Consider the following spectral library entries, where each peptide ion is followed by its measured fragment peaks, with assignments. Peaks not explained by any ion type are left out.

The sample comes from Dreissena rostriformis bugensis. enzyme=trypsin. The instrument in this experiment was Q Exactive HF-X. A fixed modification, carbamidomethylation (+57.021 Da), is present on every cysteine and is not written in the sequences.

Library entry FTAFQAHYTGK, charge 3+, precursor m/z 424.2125
101.07 [6.29] imm Q
110.07 [12.30] imm H
120.08 [100.00] imm F
129.10 [25.24] y1-H2O
130.09 [10.36] y1-NH3
136.08 [16.52] imm Y
145.10 [9.19] internal-TA-CO
147.11 [20.32] y1
155.08 [11.20] internal-TA-H2O
173.09 [6.94] internal-TA
204.13 [6.53] y2
221.13 [13.70] a2
276.13 [4.94] internal-FQ
305.18 [8.33] y3
394.19 [5.69] y7-NH3++
468.25 [9.89] y4
476.24 [6.57] y8++
605.31 [6.25] y5
676.34 [10.11] y6
787.37 [5.14] y7-NH3
Conf.: 99%